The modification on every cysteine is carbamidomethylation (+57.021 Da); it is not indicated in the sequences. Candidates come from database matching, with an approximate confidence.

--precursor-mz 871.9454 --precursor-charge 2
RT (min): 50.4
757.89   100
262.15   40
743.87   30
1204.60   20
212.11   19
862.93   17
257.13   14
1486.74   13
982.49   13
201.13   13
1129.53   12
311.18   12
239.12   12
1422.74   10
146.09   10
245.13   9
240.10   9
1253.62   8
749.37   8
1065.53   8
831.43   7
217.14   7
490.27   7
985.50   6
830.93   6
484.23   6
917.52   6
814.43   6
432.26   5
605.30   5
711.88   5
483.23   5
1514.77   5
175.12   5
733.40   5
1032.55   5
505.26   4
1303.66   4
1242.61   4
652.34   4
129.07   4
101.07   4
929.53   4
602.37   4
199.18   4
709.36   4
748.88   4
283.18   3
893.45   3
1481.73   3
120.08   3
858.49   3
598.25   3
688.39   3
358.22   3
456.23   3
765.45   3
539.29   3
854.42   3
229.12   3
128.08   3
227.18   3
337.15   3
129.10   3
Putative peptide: DIPNVGDDALKDLDSR
Assignment confidence: 99%
Molecular formula: C72H119N21O29 | Monoisotopic mass: 1741.8483 Da | Error: +16.1 ppm | Matched intensity: 52% | Backbone bonds with an ion: 12 of 15 | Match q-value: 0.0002 | Protein's organism: Brochothrix thermosphacta | Stretches of unproven order: G6-D7, A9-L10, L13-D14
Interpreted peaks:
  175.12 y1
  201.13 a2
  212.11 int PN
  229.12 b2
  262.15 y2
  311.18 int PNV
  483.23 int PNVGD
  490.27 y4
  539.29 b5
  605.30 y5
  652.34 y12++
  709.36 y13++
  733.40 y6
  748.88 y14-H2O++
  749.37 y14-NH3++
  757.89 y14++
  814.43 y15++
  917.52 y8
  1032.55 y9
  1204.60 y11
  1253.62 b12
  1303.66 y12
  1481.73 b14
  1514.77 y14

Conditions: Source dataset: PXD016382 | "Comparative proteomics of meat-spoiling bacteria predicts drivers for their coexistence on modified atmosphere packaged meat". Conditions of this sample: material: bacterial cells; medium: meat simulation medium; time: exponential growth phase. enzyme=trypsin. Acquired on Q Exactive HF-X with HCD.